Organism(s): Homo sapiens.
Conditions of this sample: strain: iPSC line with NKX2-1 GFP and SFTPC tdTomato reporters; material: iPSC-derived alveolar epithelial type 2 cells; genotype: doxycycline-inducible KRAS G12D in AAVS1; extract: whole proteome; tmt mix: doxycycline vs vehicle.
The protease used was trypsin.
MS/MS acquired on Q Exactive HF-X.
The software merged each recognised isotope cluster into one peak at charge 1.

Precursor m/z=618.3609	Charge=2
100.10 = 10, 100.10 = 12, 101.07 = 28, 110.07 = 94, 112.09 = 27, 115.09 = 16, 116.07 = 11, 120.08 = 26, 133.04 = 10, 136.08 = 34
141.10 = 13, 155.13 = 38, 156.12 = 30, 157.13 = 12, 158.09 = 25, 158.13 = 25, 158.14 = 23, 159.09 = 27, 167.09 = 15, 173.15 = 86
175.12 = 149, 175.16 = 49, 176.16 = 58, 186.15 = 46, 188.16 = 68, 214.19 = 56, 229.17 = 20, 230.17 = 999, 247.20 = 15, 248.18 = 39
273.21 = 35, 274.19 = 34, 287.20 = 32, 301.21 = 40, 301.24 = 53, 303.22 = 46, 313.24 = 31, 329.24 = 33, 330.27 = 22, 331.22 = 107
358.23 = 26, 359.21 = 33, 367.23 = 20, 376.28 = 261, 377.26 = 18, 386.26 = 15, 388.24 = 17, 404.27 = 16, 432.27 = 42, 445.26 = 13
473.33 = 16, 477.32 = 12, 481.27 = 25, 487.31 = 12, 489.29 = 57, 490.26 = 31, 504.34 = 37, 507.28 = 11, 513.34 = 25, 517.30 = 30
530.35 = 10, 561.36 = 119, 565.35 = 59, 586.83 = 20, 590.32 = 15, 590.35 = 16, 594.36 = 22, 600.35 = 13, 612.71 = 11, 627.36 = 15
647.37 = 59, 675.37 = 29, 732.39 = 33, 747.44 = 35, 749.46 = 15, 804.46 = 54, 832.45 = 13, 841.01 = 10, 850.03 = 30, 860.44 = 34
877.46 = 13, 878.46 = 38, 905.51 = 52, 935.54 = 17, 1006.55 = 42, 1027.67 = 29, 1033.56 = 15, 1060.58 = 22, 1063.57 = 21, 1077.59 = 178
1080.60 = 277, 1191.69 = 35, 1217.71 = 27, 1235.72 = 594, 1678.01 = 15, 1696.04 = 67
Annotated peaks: 376.28: y_1 +K[+229.1629], 504.34: y_2 +Q, 561.36: y_3 +G, 747.44: y_4 +W, 804.46: y_5 +G, 905.51: y_6 +T, 331.22: b_1 +[+229.1629]-T, 432.27: b_2 +T, 489.29: b_3 +G, 675.37: b_4 +W, 732.39: b_5 +G, 860.44: b_6 +Q, 487.31: y_2-NH3, 303.22: a_1, 404.27: a_2, 647.37: a_4, 832.45: a_6, 1235.72: prec, 101.07: imm Q, 159.09: imm W, 230.17: tag ion
Best candidate: [+229.1629]-TTGWGQK[+229.1629], probability 0.99
PTMs: a TMT 6/10/11-plex tag on the N-terminus and a TMT 6/10/11-plex tag on K7
Formula: C50[13C]8H92N12[15N]2O15
Bond coverage: 6 of 6
Protein's organism: Homo sapiens
Residues the ladder does not order: none